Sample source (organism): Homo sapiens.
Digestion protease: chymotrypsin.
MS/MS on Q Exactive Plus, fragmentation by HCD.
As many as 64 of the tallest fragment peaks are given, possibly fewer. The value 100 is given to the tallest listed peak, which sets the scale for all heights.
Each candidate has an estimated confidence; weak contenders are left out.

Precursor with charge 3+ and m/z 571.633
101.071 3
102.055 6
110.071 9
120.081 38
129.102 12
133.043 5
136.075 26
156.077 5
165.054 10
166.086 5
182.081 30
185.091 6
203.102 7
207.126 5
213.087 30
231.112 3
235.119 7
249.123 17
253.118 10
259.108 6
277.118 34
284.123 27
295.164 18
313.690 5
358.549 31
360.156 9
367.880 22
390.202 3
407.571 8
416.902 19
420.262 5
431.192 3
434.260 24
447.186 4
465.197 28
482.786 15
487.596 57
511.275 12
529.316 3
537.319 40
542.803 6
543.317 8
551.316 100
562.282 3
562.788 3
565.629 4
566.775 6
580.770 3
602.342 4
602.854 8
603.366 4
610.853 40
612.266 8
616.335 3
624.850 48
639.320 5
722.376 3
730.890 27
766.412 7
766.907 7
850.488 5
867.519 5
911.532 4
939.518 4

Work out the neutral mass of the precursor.
A neutral mass of 1711.877 Da follows from (m/z − 1.00728) × 3.

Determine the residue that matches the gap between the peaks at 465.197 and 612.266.
Spacing 147.069 -> phenylalanine (F), residue mass 147.068.

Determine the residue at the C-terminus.
Y, that is, tyrosine.

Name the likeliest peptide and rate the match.
RRAIELQPHFPDAY (99%)

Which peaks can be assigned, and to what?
{"y1 +Y": 182.081, "y2 +A": 253.118, "y4 +PD": 465.197, "y5 +F": 612.266, "b5++": 313.690, "b7 +LQ": 867.519, "b7++": 434.260, "b8++ +P": 482.786, "b9++ +H": 551.316, "b10++ +F": 624.850, "b12++ +PD": 730.890, "b13++ +A": 766.412, "y4-H2O": 447.186, "b7-NH3": 850.488, "b9-NH3++": 542.803, "b10-NH3++": 616.335, "b12-NH3++": 722.376, "precursor-H2O+++": 565.629, "int. PD-CO": 185.091, "int. PH-CO": 207.126, "int. PD": 213.087, "int. PH": 235.119, "int. PDA": 284.123, "int. FPD": 360.156, "int. FPDA": 431.192, "immonium Q": 101.071, "immonium E": 102.055, "immonium H": 110.071, "immonium F": 120.081, "immonium Y": 136.075, "b13++ 13C": 766.907}

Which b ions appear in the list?
b5, b7, b8, b9, b10, b12 and b13.